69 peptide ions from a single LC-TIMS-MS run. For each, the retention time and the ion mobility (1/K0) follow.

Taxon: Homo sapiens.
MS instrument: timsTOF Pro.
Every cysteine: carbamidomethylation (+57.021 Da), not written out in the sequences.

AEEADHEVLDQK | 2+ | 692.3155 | 22.3 min | 0.977
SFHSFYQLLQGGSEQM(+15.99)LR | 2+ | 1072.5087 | 70.0 min | 1.192
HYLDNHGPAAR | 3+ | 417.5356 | 16.3 min | 0.760
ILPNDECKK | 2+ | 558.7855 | 15.8 min | 0.899
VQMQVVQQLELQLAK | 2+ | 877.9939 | 82.2 min | 1.152
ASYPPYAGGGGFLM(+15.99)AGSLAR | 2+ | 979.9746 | 68.2 min | 1.184
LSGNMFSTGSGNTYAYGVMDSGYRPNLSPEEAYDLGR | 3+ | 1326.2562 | 81.5 min | 1.157
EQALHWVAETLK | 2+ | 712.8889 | 57.4 min | 1.040
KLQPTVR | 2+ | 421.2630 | 10.1 min | 0.804
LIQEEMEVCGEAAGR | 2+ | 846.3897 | 47.1 min | 1.077
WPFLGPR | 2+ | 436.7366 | 62.3 min | 0.798
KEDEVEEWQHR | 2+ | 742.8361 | 23.0 min | 0.986
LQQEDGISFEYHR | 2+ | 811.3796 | 42.6 min | 1.107
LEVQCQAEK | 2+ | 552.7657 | 21.7 min | 0.898
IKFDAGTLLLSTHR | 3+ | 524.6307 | 59.5 min | 0.859
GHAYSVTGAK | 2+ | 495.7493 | 6.3 min | 0.836
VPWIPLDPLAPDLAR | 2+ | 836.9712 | 100.3 min | 1.055
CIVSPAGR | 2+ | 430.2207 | 24.2 min | 0.775
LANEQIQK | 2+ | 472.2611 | 17.9 min | 0.813
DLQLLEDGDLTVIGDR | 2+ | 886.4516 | 87.0 min | 1.103
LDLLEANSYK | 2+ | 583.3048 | 53.9 min | 0.915
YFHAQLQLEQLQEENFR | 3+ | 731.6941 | 65.8 min | 0.930
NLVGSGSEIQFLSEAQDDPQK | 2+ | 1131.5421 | 69.5 min | 1.236
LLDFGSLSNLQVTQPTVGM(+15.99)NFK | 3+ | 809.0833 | 89.3 min | 0.960
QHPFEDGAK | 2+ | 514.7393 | 11.2 min | 0.847
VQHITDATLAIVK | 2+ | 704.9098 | 48.8 min | 1.035
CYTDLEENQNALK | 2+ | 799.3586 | 42.5 min | 1.045
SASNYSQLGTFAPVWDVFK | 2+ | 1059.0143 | 98.4 min | 1.206
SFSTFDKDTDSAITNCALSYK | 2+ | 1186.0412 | 61.8 min | 1.254
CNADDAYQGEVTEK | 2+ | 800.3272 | 29.1 min | 1.043
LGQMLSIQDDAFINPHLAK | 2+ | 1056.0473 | 74.0 min | 1.269
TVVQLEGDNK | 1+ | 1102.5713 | 29.2 min | 1.106
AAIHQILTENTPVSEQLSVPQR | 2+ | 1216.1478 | 60.6 min | 1.309
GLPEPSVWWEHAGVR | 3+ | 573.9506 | 67.2 min | 0.823
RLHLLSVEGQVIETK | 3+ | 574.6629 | 49.4 min | 0.843
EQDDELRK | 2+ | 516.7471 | 2.3 min | 0.840
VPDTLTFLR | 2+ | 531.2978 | 63.6 min | 0.869
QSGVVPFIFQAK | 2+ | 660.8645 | 72.6 min | 0.955
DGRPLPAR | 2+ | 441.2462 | 13.9 min | 0.785
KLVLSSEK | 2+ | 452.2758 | 14.5 min | 0.832
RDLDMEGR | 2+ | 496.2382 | 17.7 min | 0.840
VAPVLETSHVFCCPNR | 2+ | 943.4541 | 51.1 min | 1.169
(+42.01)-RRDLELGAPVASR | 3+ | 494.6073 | 47.2 min | 0.883
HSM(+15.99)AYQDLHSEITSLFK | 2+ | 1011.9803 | 66.1 min | 1.190
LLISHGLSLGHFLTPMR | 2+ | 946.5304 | 72.9 min | 1.259
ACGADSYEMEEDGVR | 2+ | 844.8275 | 37.5 min | 1.051
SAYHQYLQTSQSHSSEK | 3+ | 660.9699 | 20.8 min | 0.912
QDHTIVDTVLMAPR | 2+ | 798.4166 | 61.2 min | 1.064
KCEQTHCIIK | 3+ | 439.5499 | 4.6 min | 0.756
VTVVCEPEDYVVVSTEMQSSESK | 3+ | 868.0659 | 70.5 min | 1.079
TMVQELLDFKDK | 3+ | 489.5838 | 68.6 min | 0.802
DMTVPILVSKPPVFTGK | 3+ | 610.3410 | 77.9 min | 0.795
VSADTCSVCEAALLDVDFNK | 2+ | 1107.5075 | 75.9 min | 1.238
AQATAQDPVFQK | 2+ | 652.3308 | 33.5 min | 0.964
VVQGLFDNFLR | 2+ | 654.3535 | 80.6 min | 0.973
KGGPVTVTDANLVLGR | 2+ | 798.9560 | 51.7 min | 1.077
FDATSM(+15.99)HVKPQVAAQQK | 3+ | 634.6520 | 26.5 min | 0.906
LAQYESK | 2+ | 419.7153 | 10.3 min | 0.787
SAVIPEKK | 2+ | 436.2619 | 9.2 min | 0.800
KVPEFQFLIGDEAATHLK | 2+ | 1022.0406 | 69.0 min | 1.246
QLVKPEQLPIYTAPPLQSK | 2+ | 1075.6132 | 65.0 min | 1.292
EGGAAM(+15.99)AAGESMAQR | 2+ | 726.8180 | 25.3 min | 0.984
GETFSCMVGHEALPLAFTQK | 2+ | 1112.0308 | 73.6 min | 1.300
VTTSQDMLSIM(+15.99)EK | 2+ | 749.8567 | 45.6 min | 1.004
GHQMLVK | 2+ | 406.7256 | 6.0 min | 0.790
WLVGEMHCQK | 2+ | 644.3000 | 36.2 min | 0.967
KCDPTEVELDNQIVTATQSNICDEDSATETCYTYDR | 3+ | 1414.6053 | 70.7 min | 1.145
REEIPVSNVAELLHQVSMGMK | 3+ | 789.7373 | 86.8 min | 1.023
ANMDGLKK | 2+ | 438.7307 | 5.0 min | 0.785